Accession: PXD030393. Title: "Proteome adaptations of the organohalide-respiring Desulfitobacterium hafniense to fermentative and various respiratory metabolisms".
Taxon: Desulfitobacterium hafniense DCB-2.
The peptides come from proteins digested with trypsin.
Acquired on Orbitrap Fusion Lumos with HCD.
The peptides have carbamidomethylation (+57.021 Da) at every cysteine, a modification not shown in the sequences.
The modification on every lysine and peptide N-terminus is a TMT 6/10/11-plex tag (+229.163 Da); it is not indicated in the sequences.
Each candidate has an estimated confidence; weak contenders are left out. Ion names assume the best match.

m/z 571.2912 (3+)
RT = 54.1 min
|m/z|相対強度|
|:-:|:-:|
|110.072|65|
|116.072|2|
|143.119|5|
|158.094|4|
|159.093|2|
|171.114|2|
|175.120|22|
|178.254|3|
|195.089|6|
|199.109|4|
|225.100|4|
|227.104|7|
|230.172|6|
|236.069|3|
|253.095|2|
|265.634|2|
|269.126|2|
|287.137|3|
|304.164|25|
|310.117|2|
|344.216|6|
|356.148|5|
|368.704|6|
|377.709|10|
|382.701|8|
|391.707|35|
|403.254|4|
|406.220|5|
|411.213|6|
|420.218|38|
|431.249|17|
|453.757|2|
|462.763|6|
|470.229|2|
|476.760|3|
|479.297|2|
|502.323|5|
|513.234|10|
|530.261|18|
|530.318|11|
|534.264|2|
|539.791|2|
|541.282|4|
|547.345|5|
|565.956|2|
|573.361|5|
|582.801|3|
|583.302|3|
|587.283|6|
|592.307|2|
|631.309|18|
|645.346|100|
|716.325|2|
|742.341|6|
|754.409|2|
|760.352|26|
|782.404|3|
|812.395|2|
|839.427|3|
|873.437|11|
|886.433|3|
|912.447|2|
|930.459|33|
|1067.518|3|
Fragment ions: {"110.072": "immonium H", "143.119": "int. GI-CO", "158.094": "y1-NH3", "171.114": "int. GI", "175.120": "y1", "195.089": "int. HG", "199.109": "int. TP", "225.100": "int. DH-CO", "227.104": "int. PE", "230.172": "tag ion", "253.095": "int. DH", "265.634": "y4^2", "287.137": "y2-NH3", "304.164": "y2", "310.117": "int. DHG", "344.216": "b1", "356.148": "int. PEE", "382.701": "b5-H2O^2", "391.707": "b5^2", "403.254": "a2", "411.213": "b6-H2O^2", "420.218": "b6^2", "431.249": "b2", "476.760": "b7^2", "502.323": "a3", "513.234": "y4-NH3", "530.261": "y4", "530.318": "b3", "534.264": "y9^2", "541.282": "b8^2", "582.801": "b9-H2O^2", "583.302": "b9-H2O^2 isotope", "631.309": "y5", "645.346": "b4", "742.341": "y6-H2O", "754.409": "a5", "760.352": "y6", "782.404": "b5", "839.427": "b6", "873.437": "y7", "912.447": "y8-H2O", "930.459": "y8", "1067.518": "y9"}
Best match: NSVDHGIETPEER
Chance of being right: 0.99
Modifications: only the fixed ones | Theoretical neutral mass: 1710.8376 Da | Explained intensity: 88% | Backbone bonds with an ion: 11 of 12 | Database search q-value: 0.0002 | Protein: Chemotaxis protein CheA (Dhaf_4155, B8FTS1) | Organism: Desulfitobacterium hafniense | Observed mass: 1710.852 Da